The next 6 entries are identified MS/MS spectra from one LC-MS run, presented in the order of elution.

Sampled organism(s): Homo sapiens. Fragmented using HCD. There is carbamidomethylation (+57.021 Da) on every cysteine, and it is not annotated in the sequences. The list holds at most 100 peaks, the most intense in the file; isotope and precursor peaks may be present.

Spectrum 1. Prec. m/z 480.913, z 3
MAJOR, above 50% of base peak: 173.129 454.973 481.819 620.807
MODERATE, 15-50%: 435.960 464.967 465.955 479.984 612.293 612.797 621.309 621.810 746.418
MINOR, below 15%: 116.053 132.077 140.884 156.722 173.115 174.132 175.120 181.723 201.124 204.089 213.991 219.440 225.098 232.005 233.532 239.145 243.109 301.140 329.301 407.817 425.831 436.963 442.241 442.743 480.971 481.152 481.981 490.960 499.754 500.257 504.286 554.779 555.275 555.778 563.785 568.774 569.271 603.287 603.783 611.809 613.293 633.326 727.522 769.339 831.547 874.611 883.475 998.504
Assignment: SLNQDHLENSKR (99%)
Fragment ions:
m/z 173.129: a2
m/z 174.132: a2+i
m/z 175.120: y1
m/z 201.124: b2
m/z 243.109: int NQ
m/z 442.241: y7(2+)
m/z 442.743: y7(2+)+i
m/z 499.754: y8(2+)
m/z 500.257: y8(2+)+i
m/z 504.286: y4
m/z 554.779: y9-H2O(2+)
m/z 555.275: y9-NH3(2+)
m/z 555.778: y9-NH3(2+)+i
m/z 563.785: y9(2+)
m/z 612.293: y10-NH3(2+)
m/z 612.797: y10-NH3(2+)+i
m/z 613.293: y10-NH3(2+)+2i
m/z 620.807: y10(2+)
m/z 621.309: y10(2+)+i
m/z 621.810: y10(2+)+2i
m/z 633.326: y5
m/z 746.418: y6
m/z 883.475: y7
m/z 998.504: y8

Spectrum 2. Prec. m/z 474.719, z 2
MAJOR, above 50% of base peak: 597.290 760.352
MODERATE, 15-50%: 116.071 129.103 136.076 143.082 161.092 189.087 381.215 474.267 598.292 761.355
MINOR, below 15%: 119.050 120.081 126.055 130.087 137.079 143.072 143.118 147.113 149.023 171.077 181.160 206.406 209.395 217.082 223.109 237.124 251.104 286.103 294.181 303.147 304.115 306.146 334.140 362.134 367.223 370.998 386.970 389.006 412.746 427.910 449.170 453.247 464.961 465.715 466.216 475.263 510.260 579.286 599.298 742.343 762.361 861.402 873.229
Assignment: STYSESFK (99%)
Fragment ions:
m/z 120.081: Imm-F
m/z 129.103: y1-H2O
m/z 130.087: y1-NH3
m/z 136.076: Imm-Y
m/z 137.079: Imm-Y+i
m/z 147.113: y1
m/z 161.092: a2
m/z 171.077: b2-H2O
m/z 189.087: b2
m/z 217.082: int SE
m/z 223.109: int YS-CO
m/z 251.104: int YS
m/z 286.103: int SES-H2O
m/z 294.181: y2
m/z 304.115: int SES
m/z 334.140: b3-H2O
m/z 381.215: y3
m/z 465.715: precursor-H2O(2+)
m/z 466.216: precursor-H2O(2+)+i
m/z 510.260: y4
m/z 597.290: y5
m/z 598.292: y5+i
m/z 599.298: y5+2i
m/z 742.343: y6-H2O
m/z 760.352: y6
m/z 761.355: y6+i
m/z 762.361: y6+2i
m/z 861.402: y7

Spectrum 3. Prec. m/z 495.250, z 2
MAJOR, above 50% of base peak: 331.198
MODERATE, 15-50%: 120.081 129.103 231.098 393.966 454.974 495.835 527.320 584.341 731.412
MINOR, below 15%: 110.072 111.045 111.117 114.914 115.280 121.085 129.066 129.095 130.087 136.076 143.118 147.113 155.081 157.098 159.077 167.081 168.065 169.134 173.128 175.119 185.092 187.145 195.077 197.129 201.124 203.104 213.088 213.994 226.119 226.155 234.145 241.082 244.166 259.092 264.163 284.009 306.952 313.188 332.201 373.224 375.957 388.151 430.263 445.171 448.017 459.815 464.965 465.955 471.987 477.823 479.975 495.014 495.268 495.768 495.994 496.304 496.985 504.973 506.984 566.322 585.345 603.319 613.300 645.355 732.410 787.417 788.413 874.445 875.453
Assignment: EEFGPVPSK (99%)
Fragment ions:
m/z 120.081: Imm-F
m/z 121.085: Imm-F+i
m/z 129.103: y1-H2O
m/z 130.087: y1-NH3
m/z 147.113: y1
m/z 155.081: int GP
m/z 157.098: int PS-CO
m/z 167.081: int PS-H2O
m/z 169.134: int PV-CO
m/z 185.092: int PS
m/z 197.129: int PV
m/z 231.098: a2
m/z 234.145: y2
m/z 241.082: b2-H2O
m/z 259.092: b2
m/z 264.163: y5(2+)
m/z 313.188: y3-H2O
m/z 331.198: y3
m/z 332.201: y3+i
m/z 388.151: b3-H2O
m/z 430.263: y4
m/z 445.171: b4-H2O
m/z 527.320: y5
m/z 584.341: y6
m/z 585.345: y6+i
m/z 731.412: y7
m/z 732.410: y7+i

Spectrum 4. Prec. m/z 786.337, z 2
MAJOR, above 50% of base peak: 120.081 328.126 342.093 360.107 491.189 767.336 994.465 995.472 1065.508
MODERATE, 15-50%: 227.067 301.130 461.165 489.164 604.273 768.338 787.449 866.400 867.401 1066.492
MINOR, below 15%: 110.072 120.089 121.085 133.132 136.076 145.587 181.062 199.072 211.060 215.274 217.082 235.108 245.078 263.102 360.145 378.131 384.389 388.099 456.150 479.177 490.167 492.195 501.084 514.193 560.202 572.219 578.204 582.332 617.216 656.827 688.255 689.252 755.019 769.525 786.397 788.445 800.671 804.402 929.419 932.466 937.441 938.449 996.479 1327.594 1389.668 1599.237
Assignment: EDDFAGAVYIYHGD (99%)
Fragment ions:
m/z 110.072: Imm-H
m/z 120.081: Imm-F
m/z 121.085: Imm-F+i
m/z 136.076: Imm-Y
m/z 217.082: a2
m/z 227.067: b2-H2O
m/z 235.108: int DF-CO
m/z 245.078: b2
m/z 263.102: int DF
m/z 301.130: int YH
m/z 328.126: y3
m/z 342.093: b3-H2O
m/z 360.107: b3
m/z 378.131: int DDF
m/z 489.164: b4-H2O
m/z 490.167: b4-H2O+i
m/z 491.189: y4
m/z 492.195: y4+i
m/z 560.202: b5-H2O
m/z 578.204: b5
m/z 604.273: y5
m/z 617.216: b6-H2O
m/z 688.255: b7-H2O
m/z 767.336: y6
m/z 768.338: y6+i
m/z 866.400: y7
m/z 867.401: y7+i
m/z 937.441: y8
m/z 938.449: y8+i
m/z 994.465: y9
m/z 995.472: y9+i
m/z 996.479: y9+2i
m/z 1065.508: y10
m/z 1327.594: y12

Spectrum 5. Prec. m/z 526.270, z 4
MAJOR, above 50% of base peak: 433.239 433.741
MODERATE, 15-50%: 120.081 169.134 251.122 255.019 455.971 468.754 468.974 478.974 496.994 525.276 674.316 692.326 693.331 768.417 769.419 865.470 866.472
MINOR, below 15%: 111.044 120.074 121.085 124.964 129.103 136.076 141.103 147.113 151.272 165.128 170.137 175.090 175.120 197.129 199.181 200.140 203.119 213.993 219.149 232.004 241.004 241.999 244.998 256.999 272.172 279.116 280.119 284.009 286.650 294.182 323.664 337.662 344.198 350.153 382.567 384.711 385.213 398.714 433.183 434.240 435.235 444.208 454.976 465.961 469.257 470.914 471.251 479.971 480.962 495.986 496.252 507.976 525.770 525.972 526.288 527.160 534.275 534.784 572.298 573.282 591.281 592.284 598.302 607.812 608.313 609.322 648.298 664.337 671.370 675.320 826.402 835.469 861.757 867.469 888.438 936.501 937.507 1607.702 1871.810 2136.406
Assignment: KAEDFTPVFMAPPVHYPR (99%)
Fragment ions:
m/z 120.081: Imm-F
m/z 121.085: Imm-F+i
m/z 136.076: Imm-Y
m/z 169.134: int PV-CO
m/z 170.137: int PV-CO+i
m/z 175.120: y1
m/z 197.129: int PV
m/z 200.140: b2
m/z 251.122: int FM-CO
m/z 272.172: y2
m/z 279.116: int FM
m/z 280.119: int FM+i
m/z 286.650: y4(2+)
m/z 294.182: int PPV
m/z 337.662: b6-H2O(2+)
m/z 344.198: int PVF
m/z 350.153: int FMA
m/z 384.711: y6(2+)
m/z 385.213: y6(2+)+i
m/z 433.239: y7(2+)
m/z 433.741: y7(2+)+i
m/z 434.240: y7(2+)+2i
m/z 435.235: y3
m/z 444.208: b4
m/z 468.754: y8(2+)
m/z 469.257: y8(2+)+i
m/z 470.914: y12(3+)
m/z 471.251: y12(3+)+i
m/z 534.275: y9(2+)
m/z 572.298: y4
m/z 591.281: b5
m/z 592.284: b5+i
m/z 607.812: y10(2+)
m/z 608.313: y10(2+)+i
m/z 671.370: y5
m/z 674.316: b6-H2O
m/z 675.320: b6-H2O+i
m/z 692.326: b6
m/z 693.331: b6+i
m/z 768.417: y6
m/z 769.419: y6+i
m/z 865.470: y7
m/z 866.472: y7+i
m/z 867.469: y7+2i
m/z 888.438: b8
m/z 936.501: y8
m/z 937.507: y8+i

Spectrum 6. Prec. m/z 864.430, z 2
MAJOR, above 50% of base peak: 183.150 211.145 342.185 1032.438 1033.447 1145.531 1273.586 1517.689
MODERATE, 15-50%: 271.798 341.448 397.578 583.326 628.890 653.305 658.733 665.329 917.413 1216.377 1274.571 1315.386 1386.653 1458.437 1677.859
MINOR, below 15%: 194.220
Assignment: PLMIQIDTYSYNNR (99%)
Fragment ions:
m/z 183.150: a2
m/z 211.145: b2
m/z 342.185: b3
m/z 583.326: b5
m/z 653.305: y5
m/z 917.413: y7
m/z 1032.438: y8
m/z 1033.447: y8+i
m/z 1145.531: y9
m/z 1273.586: y10
m/z 1386.653: y11
m/z 1517.689: y12